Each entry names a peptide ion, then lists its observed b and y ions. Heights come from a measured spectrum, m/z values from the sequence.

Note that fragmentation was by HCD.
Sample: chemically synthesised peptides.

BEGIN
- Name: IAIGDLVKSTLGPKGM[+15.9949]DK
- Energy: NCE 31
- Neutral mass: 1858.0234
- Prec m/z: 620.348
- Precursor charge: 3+
Product m/z  height %  assignment
147.113  10  y1
185.128  79  b2
262.140  2  y2
298.213  6  b3
346.176  4  y6²⁺
355.234  2  b4
374.687  7  y7²⁺
409.175  1  y3
431.229  2  y8²⁺
466.197  8  y4
470.261  5  b5
481.752  1  y9²⁺
525.268  7  y10²⁺
589.316  21  y11²⁺
594.292  2  y5
638.850  16  y12²⁺
691.344  7  y6
695.392  17  y13²⁺
748.366  16  y7
752.906  16  y14²⁺
781.416  100  y15²⁺
837.958  75  y16²⁺
856.966  2  b17²⁺
861.450  4  y8
873.477  38  y17²⁺
962.498  4  y9
998.588  2  b10
1049.530  10  y10
1177.625  6  y11
1276.693  1  y12
END

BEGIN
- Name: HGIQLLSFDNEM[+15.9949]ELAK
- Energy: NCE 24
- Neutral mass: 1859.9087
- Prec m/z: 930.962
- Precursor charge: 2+
Product m/z  height %  assignment
147.113  30  y1
195.088  65  b2
218.150  34  y2
308.172  64  b3
331.234  22  y3
436.230  46  b4
460.277  11  y4
549.314  72  b5
662.398  96  b6
701.327  12  b12²⁺
736.355  10  y6
749.430  33  b7
765.848  13  b13²⁺
822.390  10  b14²⁺
850.398  46  y7
857.909  15  b15²⁺
862.432  16  y15²⁺
896.499  18  b8
965.424  31  y8
1011.526  48  b9
1112.493  38  y9
1199.525  100  y10
1254.611  18  b11
1312.609  56  y11
1425.693  39  y12
1530.689  11  b13
1553.752  31  y13
1643.773  13  b14
1666.836  15  y14
1723.857  14  y15
END

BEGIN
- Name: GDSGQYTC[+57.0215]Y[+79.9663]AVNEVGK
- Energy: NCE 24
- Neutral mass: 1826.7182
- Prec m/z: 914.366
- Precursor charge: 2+
Product m/z  height %  assignment
147.113  3  y1
204.134  47  y2
260.088  3  b3
303.203  22  y3
317.109  2  b4
432.245  14  y4
445.168  23  b5
546.288  45  y5
608.231  29  b6
610.755  2  y10²⁺
645.357  13  y6
692.286  9  y11²⁺
709.279  13  b7
716.394  20  y7
756.315  7  y12²⁺
784.826  13  y13²⁺
828.342  25  y14²⁺
869.309  3  b8
959.423  20  y8
1112.339  6  b9
1119.454  44  y9
1183.376  6  b10
1220.502  100  y10
1282.445  16  b11
1383.565  54  y11
1396.488  3  b12
1525.530  7  b13
1624.599  9  b14
END

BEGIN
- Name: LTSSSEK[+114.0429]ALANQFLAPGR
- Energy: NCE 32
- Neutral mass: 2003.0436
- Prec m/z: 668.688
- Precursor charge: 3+
Product m/z  height %  assignment
175.119  18  y1
215.139  33  b2
232.140  4  y2
329.193  83  y3
330.695  2  y6²⁺
400.230  89  y4
451.746  1  y8²⁺
476.235  2  b5
513.314  100  y5
605.278  3  b6
608.812  2  b11²⁺
660.383  83  y6
672.841  5  b12²⁺
700.394  1  y12²⁺
788.441  23  y7
838.436  2  b15²⁺
847.416  4  b7
895.463  3  y16²⁺
902.484  26  y8
918.453  11  b8
973.521  29  y9
1031.537  4  b9
1086.605  18  y10
1102.574  5  b10
1157.643  19  y11
1216.617  2  b11
1399.781  2  y12
END

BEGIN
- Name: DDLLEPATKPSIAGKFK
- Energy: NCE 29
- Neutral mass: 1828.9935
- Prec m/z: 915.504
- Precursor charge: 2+
Product m/z  height %  assignment
147.113  4  y1
231.061  5  b2
294.181  10  y2
344.145  61  b3
457.229  26  b4
479.298  4  y4
550.335  6  y5
586.272  12  b5
622.872  56  y12²⁺
687.393  11  y13²⁺
743.935  8  y14²⁺
800.477  7  y15²⁺
842.451  4  b16²⁺
847.504  33  y8
857.991  4  y16²⁺
975.599  7  y9
1076.646  10  y10
1147.683  4  y11
1244.736  100  y12
1373.779  20  y13
1486.863  5  y14
1536.827  2  b15
END

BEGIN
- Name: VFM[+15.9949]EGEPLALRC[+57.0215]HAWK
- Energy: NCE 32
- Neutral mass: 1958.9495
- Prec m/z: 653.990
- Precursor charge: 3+
Product m/z  height %  assignment
147.113  59  y1
247.144  40  b2
333.192  51  y2
394.180  14  b3
404.229  19  y3
521.274  10  y8²⁺
577.816  4  y9²⁺
626.343  100  y10²⁺
690.864  5  y11²⁺
719.375  70  y12²⁺
783.896  83  y13²⁺
857.420  61  y6
930.948  8  y15²⁺
970.504  14  y7
1041.541  13  y8
1251.678  32  y10
1437.742  5  y12
END

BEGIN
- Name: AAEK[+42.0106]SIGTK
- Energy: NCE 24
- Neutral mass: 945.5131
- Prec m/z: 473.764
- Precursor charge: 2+
Product m/z  height %  assignment
143.081  55  b2
147.113  11  y1
248.160  5  y2
272.124  8  b3
305.182  37  y3
338.205  2  y6²⁺
402.727  46  y7²⁺
418.266  12  y4
438.245  58  y8²⁺
442.230  8  b4
505.298  45  y5
529.262  2  b5
675.404  59  y6
804.446  100  y7
875.483  12  y8
END

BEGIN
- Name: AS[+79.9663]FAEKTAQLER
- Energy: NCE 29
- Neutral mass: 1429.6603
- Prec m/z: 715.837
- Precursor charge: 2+
Product m/z  height %  assignment
175.119  19  y1
304.162  7  y2
417.246  10  y3
423.246  5  y7²⁺
487.767  8  y8²⁺
523.285  21  y9²⁺
545.304  12  y4
596.820  17  y10²⁺
616.341  37  y5
717.389  100  y6
845.484  46  y7
974.527  31  y8
1045.564  22  y9
END

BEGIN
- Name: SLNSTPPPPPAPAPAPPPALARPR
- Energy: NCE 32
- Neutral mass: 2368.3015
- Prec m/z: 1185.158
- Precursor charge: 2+
Product m/z  height %  assignment
175.119  2  y1
201.123  3  b2
272.172  7  y2
315.166  3  b3
402.198  2  b4
428.273  1  y3
499.310  1  y4
600.299  1  b6
739.933  3  y15²⁺
788.460  9  y16²⁺
794.404  1  b8
836.986  36  y17²⁺
885.512  29  y18²⁺
934.039  100  y19²⁺
974.589  11  y9
984.562  4  y20²⁺
1028.078  3  y21²⁺
1085.100  2  y22²⁺
1142.679  5  y11
1310.769  8  y13
1478.859  2  y15
1575.912  4  y16
1672.965  6  y17
1770.017  5  y18
1867.070  2  y19
END